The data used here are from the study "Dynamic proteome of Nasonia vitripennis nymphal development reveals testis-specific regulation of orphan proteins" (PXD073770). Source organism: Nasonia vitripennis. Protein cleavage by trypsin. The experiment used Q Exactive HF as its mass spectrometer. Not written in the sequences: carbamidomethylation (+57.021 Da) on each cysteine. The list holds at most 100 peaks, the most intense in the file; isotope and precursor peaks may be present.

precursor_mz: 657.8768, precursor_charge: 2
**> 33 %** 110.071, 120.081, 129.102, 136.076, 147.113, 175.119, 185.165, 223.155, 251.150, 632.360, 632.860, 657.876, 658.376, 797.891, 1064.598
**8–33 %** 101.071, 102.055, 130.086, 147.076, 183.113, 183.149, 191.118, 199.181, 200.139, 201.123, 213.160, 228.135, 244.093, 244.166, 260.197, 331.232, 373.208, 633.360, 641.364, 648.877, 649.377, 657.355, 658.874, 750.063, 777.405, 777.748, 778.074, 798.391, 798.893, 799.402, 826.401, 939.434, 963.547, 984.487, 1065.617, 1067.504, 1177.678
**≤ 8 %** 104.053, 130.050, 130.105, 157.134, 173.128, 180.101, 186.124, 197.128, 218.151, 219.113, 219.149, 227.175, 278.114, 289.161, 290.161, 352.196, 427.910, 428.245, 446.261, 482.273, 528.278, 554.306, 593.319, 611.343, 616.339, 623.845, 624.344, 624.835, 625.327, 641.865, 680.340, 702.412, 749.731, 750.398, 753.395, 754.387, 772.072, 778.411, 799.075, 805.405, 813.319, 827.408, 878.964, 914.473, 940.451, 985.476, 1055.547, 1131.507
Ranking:
1) HLTKEIFDALK	high
PTMs: none
Theoretical neutral mass: 1313.7343 Da
Mass error: +3.6 ppm
Matched intensity: 43%
Bonds covered: 8 of 10
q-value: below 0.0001
Fragment assignments:
mz,ion
102.055,immonium E
110.071,immonium H
120.081,immonium F
129.102,y1-18
130.086,y1-17
130.105,y1-18 iso1
147.113,y1
223.155,a2
251.150,b2
260.197,y2
331.232,y3
352.196,b3
428.245,y4-18
446.261,y4
482.273,y8^2
528.278,b9^2
593.319,y5
648.877,precursor-18^2
649.377,precursor-18^2 iso1
657.876,precursor^2
658.376,precursor^2 iso1
658.874,precursor^2 iso2
963.547,y8
1055.547,b9
1064.598,y9
1177.678,y10